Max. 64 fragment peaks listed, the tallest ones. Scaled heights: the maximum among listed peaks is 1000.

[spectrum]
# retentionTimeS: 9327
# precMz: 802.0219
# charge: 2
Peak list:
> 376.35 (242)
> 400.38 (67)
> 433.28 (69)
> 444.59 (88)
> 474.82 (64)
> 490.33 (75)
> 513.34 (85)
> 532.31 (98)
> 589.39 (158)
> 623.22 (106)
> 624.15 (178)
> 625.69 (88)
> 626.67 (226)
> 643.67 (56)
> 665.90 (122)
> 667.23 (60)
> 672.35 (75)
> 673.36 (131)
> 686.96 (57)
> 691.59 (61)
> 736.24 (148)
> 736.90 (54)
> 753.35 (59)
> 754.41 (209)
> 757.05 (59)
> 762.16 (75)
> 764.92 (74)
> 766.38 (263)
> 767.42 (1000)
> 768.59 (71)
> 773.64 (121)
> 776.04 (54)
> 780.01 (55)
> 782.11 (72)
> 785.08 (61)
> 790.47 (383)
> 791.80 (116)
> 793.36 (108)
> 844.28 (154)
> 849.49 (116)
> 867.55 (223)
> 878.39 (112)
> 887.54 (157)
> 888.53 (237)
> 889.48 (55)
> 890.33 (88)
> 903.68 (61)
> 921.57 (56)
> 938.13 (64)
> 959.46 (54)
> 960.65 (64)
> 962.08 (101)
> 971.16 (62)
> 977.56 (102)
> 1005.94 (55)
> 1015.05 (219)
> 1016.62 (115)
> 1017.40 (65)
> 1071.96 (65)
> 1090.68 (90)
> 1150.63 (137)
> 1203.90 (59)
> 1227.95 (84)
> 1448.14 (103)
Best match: [TMT6plex]-GILLQLFGGVK[TMT6plex], near certain
Modified residues: a TMT 6/10/11-plex tag on the N-terminus and a TMT 6/10/11-plex tag on K11
Formula: C71[13C]8H133N15[15N]2O17
Error: +1.1 ppm
Share of listed intensity explained: 25%
Cleavages seen: 8 of 10
Protein match: DNA replication licensing factor MCM6 (PAPYR_5824, A0ABQ8UM58)
Location: 135-145
Taxon: Paratrimastix pyriformis
Stretches of unproven order: G1-I2, G9-V10
Peak labels: 376.35 y(1) | 626.67 b(4) | 867.55 b(6) | 754.41 b(5) | 589.39 y(4) | 736.24 y(5) or b(5)-18 | 849.49 y(6) | 977.56 y(7) | 532.31 y(3) | 1090.68 y(8) | 513.34 b(3) | 1227.95 b(10) | 400.38 b(2) | 960.65 y(7)-17 | 1203.90 y(9)

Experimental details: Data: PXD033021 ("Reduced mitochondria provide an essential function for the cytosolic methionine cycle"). Biological source: Paratrimastix pyriformis. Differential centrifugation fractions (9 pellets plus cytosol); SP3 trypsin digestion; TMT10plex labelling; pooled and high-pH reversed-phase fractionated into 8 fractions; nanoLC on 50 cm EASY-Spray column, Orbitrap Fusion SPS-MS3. Sample conditions: material: cells; tmt channels: differential centrifugation subcellular fractions (LOPIT). Protease for the digest: trypsin. For these measurements the instrument was Orbitrap Fusion and fragmentation was done by CID. Fragments were measured at unit resolution, so match them within 0.5 m/z.